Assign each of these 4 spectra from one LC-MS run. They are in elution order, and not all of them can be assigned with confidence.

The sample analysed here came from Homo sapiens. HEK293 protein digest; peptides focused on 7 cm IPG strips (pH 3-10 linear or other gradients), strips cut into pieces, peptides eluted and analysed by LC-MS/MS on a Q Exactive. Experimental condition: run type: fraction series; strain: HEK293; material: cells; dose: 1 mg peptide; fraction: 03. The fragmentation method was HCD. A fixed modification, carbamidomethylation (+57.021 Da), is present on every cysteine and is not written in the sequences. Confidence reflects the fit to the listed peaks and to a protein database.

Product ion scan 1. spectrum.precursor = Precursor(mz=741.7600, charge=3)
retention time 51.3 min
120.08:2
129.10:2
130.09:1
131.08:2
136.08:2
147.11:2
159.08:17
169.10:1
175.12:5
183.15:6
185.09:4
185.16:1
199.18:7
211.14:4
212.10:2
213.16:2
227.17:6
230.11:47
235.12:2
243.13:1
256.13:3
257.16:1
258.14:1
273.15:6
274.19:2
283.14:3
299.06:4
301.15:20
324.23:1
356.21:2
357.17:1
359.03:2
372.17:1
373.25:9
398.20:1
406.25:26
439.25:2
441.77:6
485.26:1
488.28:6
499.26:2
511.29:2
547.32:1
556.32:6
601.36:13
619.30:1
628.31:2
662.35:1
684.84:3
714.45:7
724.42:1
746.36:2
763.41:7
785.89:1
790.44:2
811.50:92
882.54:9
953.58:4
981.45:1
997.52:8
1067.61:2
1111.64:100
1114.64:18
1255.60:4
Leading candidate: QTRVNAAKNKTGAAPIIDVVR isolated at M+1
Reliability: 90%
Intensity explained: 78%; Taxon: Homo sapiens
Ions assigned: 131.08 (int(TG-CO)) | 159.08 (int(TG)) | 169.10 (int(AP)) | 175.12 (y1) | 183.15 (int(PI-CO)) | 199.18 (int(II-CO)) | 211.14 (int(PI)) | 212.10 (b2-H2O) | 227.17 (int(II)) | 230.11 (b2) | 257.16 (y2-NH3) | 274.19 (y2) | 301.15 (int(TGAA)) | 324.23 (int(PII)) | 373.25 (y3) | 406.25 (y7 2+) | 439.25 (int(PIID)) | 441.77 (y8 2+) | 488.28 (y4) | 601.36 (y5) | 714.45 (y6) | 811.50 (y7) | 882.54 (y8) | 953.58 (y9) | 1111.64 (prec 2+)

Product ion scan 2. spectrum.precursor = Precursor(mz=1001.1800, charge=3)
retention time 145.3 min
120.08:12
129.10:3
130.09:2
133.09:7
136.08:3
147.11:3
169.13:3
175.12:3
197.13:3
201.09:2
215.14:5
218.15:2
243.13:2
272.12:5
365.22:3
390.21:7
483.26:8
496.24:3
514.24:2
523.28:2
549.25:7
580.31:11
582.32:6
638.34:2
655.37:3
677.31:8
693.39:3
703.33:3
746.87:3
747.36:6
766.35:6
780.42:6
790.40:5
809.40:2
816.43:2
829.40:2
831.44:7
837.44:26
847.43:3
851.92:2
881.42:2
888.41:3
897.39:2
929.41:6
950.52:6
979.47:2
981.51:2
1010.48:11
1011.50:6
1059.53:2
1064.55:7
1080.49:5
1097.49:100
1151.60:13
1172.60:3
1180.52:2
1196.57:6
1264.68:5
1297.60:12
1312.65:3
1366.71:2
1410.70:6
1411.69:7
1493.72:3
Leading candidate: LGSVGQLSTTDLTGGTFTLSNIGSIGGTFAK isolated at M+1
Reliability: 90%
Intensity explained: 25%
Ions assigned: 120.08 (immonium F) | 129.10 (y1-H2O) | 130.09 (y1-NH3) | 147.11 (y1) | 218.15 (y2) | 365.22 (y3) | 523.28 (y5) | 580.31 (y6) | 638.34 (b7-NH3) | 655.37 (b7) | 693.39 (y7) | 780.42 (y8) | 837.44 (y9) | 1059.53 (b11) | 1151.60 (y12) | 1172.60 (b12) | 1264.68 (y13)

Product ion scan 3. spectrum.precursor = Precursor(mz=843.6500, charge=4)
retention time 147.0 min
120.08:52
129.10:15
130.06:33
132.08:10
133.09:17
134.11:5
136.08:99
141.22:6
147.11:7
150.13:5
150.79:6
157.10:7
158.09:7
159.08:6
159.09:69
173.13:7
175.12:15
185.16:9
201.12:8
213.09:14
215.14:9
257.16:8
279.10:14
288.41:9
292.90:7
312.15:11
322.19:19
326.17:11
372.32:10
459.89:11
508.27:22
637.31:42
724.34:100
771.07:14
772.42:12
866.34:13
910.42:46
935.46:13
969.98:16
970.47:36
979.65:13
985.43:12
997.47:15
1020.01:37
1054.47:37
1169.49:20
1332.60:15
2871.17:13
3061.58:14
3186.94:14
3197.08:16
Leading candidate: (+42.01)-TACHVALAAYLCGKPDVAVYDGSWSEWFR
Reliability: 90%
Intensity explained: 58%; Taxon: Homo sapiens
Ions assigned: 120.08 (immonium F) | 136.08 (immonium Y) | 158.09 (y1-NH3) | 159.09 (immonium W) | 175.12 (y1) | 213.09 (int(PD)) | 279.10 (int(YD)) | 312.15 (int(PDV)) | 322.19 (y2) | 508.27 (y3) | 637.31 (y4) | 724.34 (y5) | 910.42 (y6) | 935.46 (b17 2+) | 997.47 (y7) | 1054.47 (y8) | 1169.49 (y9)

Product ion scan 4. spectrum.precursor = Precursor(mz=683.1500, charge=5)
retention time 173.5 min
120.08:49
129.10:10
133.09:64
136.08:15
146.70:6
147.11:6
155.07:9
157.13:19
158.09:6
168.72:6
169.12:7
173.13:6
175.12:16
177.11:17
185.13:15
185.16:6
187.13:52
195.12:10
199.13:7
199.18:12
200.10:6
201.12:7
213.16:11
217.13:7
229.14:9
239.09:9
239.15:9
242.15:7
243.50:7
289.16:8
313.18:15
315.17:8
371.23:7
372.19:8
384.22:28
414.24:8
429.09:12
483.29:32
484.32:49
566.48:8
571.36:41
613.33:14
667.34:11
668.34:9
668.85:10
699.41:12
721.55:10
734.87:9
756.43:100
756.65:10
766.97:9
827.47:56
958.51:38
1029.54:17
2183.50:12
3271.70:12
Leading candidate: ALQAVN(+0.98)SVQSGNLALAASAAAVDAGMAMAGQSPVLR
Reliability: 35%
Other possibilities: ALQAVNSVQSGN(+0.98)LALAASAAAVDAGMAMAGQSPVLR 25%; ALQAVNSVQ(+0.98)SGNLALAASAAAVDAGMAMAGQSPVLR 20%; ALQAVNSVQSGNLALAASAAAVDAGMAMAGQSPVLR isolated at M+1 10%
Taxon: Homo sapiens
Ions assigned (first sequence): 157.13 (a2) | 158.09 (y1-NH3) | 175.12 (y1) | 185.13 (b2) | 185.16 (int(VL-CO)) | 213.16 (int(VL)) | 242.15 (int(LQ)) | 313.18 (b3) | 315.17 (int(SVQ)) | 384.22 (b4) | 414.24 (y8 2+) | 483.29 (b5) | 484.32 (y4) | 571.36 (y5) | 667.34 (b7-H2O) | 699.41 (y6) | 756.43 (y7) | 827.47 (y8) | 958.51 (y9) | 1029.54 (y10)